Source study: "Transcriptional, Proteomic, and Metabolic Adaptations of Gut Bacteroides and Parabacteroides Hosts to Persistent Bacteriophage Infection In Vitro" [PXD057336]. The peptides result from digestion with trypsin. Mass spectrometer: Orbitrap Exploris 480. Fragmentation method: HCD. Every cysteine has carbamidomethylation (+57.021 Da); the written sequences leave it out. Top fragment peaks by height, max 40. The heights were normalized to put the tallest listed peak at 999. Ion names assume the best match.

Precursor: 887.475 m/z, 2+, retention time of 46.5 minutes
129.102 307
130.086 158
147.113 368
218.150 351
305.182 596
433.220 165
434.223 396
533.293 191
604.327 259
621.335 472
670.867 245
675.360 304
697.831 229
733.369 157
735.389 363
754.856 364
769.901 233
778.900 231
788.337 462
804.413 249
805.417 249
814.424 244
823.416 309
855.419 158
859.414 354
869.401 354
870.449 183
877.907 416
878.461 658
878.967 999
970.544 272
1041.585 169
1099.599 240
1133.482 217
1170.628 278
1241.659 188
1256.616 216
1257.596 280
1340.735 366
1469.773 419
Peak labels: 147.11 -> y1+ +K, 218.15 -> y2+ +A, 305.18 -> y3+ +S, 434.22 -> y4+ +E, 533.29 -> y5+ +V, 604.33 -> y6+ +A, 733.37 -> y7+ +E, 804.41 -> y8+ +A, 1099.60 -> y11+ +PVV, 433.22 -> b3+ +RFE, 675.36 -> b5+ +NK, 970.54 -> b8+ +PVV, 1041.59 -> b9+ +A, 1170.63 -> b10+ +E, 1241.66 -> b11+ +A, 621.34 -> b11++, 1340.74 -> b12+ +V, 670.87 -> b12++, 1469.77 -> b13+ +E, 735.39 -> b13++, 778.90 -> b14++ +S, 814.42 -> b15++ +A, 129.10 -> y1-H2O+, 130.09 -> y1-NH3+, 769.90 -> b14-H2O++, 805.42 -> b15-H2O++, 878.46 -> precursor-H2O++, 878.97 -> precursor-NH3++
Leading candidate: RFENKPVVAEAVESAK (0.99)
Modified residues: none; Molecular formula: C78H128N22O25; Theoretical neutral mass: 1772.9421 Da; Cleavages seen: 10 of 15; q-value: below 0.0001; Protein: Methylglyoxal synthase (mgsA, A0A414LG59); Residues: 151-166; Protein's organism: Bacteroides intestinalis; Measured neutral mass: 1772.935 Da; Stretches of unproven order: R1-E3, N4-K5, P6-V8